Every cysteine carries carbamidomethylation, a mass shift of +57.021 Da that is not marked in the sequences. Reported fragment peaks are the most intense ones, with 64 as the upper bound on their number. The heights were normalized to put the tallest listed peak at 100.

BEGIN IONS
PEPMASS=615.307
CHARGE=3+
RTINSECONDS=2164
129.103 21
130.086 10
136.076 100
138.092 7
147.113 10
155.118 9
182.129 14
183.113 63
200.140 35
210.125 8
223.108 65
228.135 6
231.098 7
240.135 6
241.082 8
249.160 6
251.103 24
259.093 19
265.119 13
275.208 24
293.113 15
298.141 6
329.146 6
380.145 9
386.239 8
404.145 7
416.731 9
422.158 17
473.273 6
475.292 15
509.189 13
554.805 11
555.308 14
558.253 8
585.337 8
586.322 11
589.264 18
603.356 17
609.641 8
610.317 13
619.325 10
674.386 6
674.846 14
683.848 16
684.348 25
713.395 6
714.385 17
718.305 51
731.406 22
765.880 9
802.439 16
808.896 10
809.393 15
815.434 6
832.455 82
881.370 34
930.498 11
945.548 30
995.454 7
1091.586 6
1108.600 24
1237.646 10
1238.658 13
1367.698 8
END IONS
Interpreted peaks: {"y1": 147.113, "y2": 275.208, "y4": 475.292, "y6": 731.406, "y7": 832.455, "y7(2+)": 416.731, "y8": 945.548, "y8(2+)": 473.273, "y9": 1108.600, "y9(2+)": 554.805, "y10": 1237.646, "y10(2+)": 619.325, "y11(2+)": 683.848, "y13(2+)": 808.896, "b2": 228.135, "y1-18": 129.103, "y1-17": 130.086, "y3-18": 386.239, "y5-18": 585.337, "y5-17": 586.322, "y6-18": 713.395, "y6-17": 714.385, "y7-17": 815.434, "y9-17": 1091.586, "y10-18(2+)": 610.317, "y11-18(2+)": 674.846, "b2-18": 210.125, "b3-17": 298.141, "b5-18": 589.264, "b6-18": 718.305, "b7-18": 881.370, "a2": 200.140, "int(SY-28)": 223.108, "int(EE-28)": 231.098, "int(EE-18)": 241.082, "int(SY)": 251.103, "int(EE)": 259.093, "int(YE-28)": 265.119, "int(YE)": 293.113, "int(QAE)": 329.146, "int(SYE)": 380.145, "int(YEE-18)": 404.145, "int(YEE)": 422.158, "int(SYEE)": 509.189, "immonium Y": 136.076, "y9(2+)+i": 555.308, "y11(2+)+i": 684.348, "y13(2+)+i": 809.393, "y10+i": 1238.658}
Best candidate: QVSYEEYLTQQAEKK (confident, 99%)
PTMs: none; Calculated mass: 1842.9000 Da; Matched intensity: 83%; Bonds covered: 10 of 14; Protein match: Hyaluronan/mRNA-binding protein domain-containing protein (FUG_LOCUS103866, A0A4E9E6Y0); Position in protein: 176-190; Protein's organism: Gibberella zeae; Measured neutral mass: 1842.899 Da; Residues the ladder does not order: Q1-V2, S3-Y4, A12-E13

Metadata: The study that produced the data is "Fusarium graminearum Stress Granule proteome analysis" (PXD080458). Organism: Fusarium graminearum. The study characterises heat shock-induced stress granule-like structures in the wheat pathogen Fusarium graminearum, using purification followed by RNA-seq and proteomics. Proteins in the stress granule-enriched fraction were compared with whole-cell lysate under heat shock to find putative stress granule components, such as the mRNA export factor FgYra1. Experimental condition: extract: stress granule-enriched fraction. Proteolysis: trypsin. The spectra were recorded on Q Exactive.